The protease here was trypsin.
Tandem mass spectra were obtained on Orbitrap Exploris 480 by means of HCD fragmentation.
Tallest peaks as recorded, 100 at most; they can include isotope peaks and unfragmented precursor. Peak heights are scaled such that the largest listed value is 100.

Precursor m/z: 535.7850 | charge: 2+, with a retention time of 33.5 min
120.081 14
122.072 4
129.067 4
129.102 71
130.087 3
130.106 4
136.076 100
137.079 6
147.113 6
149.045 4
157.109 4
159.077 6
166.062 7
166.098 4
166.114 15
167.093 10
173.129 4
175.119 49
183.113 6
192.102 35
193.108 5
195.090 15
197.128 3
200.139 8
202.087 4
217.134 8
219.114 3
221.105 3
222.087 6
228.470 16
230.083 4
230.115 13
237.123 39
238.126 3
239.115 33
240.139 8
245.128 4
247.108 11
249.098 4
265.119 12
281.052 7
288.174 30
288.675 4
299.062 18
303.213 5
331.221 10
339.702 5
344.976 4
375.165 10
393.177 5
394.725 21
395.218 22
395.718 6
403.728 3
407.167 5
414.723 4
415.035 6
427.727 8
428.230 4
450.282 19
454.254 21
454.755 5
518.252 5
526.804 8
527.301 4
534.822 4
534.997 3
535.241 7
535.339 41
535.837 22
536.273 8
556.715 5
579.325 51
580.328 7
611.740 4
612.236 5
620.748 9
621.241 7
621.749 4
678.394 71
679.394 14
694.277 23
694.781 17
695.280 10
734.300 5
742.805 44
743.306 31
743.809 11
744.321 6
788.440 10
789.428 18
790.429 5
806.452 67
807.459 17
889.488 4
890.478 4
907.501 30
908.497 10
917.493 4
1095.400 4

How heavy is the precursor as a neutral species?
1069.555 Da [(m/z − 1.00728) × 2].

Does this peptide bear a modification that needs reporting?
No, none.

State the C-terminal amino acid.
Residue: arginine (R).

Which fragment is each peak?
120.08 = immonium F, 136.08 = immonium Y, 137.08 = immonium Y isotope, 157.11 = y1-H2O+, 175.12 = y1+, 230.12 = int TQ, 237.12 = a2+, 238.13 = a2+ isotope, 247.11 = b2-H2O+, 265.12 = b2+, 303.21 = y2+, 339.70 = y5++, 375.17 = b3-H2O+, 393.18 = b3+, 394.73 = y6-H2O++, 395.22 = y6-NH3++, 395.72 = y6-NH3++ isotope, 403.73 = y6++, 450.28 = y3+, 454.25 = y7++, 454.76 = y7++ isotope, 579.33 = y4+, 580.33 = y4+ isotope, 678.39 = y5+, 679.39 = y5+ isotope, 788.44 = y6-H2O+, 789.43 = y6-NH3+, 790.43 = y6-NH3+ isotope, 806.45 = y6+, 807.46 = y6+ isotope, 889.49 = y7-H2O+, 890.48 = y7-NH3+, 907.50 = y7+, 908.50 = y7+ isotope

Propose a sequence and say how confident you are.
YTQVEFKR, 99%

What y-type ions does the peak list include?
y1, y2, y3, y4, y5, y6 and y7.

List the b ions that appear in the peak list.
b2 and b3.

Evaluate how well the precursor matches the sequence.
Calculation gives m/z 535.7851, hence an error of -0.2 ppm.

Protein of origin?
Large ribosomal subunit protein mL40 (MRPL40, Q9NQ50), residues 199 to 206.